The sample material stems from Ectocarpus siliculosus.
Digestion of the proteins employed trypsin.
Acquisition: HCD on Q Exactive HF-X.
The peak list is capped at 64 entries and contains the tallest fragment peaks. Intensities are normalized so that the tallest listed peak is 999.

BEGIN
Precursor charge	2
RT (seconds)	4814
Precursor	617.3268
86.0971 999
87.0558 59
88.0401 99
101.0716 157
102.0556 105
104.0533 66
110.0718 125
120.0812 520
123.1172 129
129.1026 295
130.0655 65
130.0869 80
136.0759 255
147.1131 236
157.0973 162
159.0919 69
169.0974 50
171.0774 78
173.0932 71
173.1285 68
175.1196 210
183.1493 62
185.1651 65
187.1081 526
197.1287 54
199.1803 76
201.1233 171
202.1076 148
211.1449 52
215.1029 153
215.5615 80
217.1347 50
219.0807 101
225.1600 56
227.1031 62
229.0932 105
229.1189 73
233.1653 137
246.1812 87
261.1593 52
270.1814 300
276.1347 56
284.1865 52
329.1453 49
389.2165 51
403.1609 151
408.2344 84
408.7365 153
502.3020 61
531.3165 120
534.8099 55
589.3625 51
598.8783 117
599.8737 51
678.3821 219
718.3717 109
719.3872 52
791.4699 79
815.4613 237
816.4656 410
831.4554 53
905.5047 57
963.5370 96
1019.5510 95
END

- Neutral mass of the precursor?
  The calculation (m/z − 1.00728) × 2 returns 1232.639 Da.

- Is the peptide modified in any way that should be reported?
  No, none to report.

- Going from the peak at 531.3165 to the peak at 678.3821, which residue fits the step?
  The distance between the peaks is 147.0656, which fits the residue mass of phenylalanine (F), 147.0684.

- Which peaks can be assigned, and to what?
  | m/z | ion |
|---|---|
| 147.11 | y1 +K |
| 246.18 | y2 +V |
| 531.32 | y5 +GDI |
| 678.38 | y6 +F |
| 791.47 | y7 +L |
| 905.50 | y8 +N |
| 1019.55 | y9 +N |
| 215.10 | b2 +DV |
| 329.15 | b3 +N |
| 129.10 | y1-H2O |
| 130.09 | y1-NH3 |
| 88.04 | a1 |
| 187.11 | a2 |
| 86.10 | imm. L/I |
| 87.06 | imm. N |
| 120.08 | imm. F |

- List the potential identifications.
    DVNNLFGDIVK (very strong)

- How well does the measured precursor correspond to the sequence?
  Compared with the calculated m/z (617.3273), the error amounts to -0.9 ppm.

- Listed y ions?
  y1, y2, y5, y6, y7, y8 and y9.

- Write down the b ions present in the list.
  b2 and b3.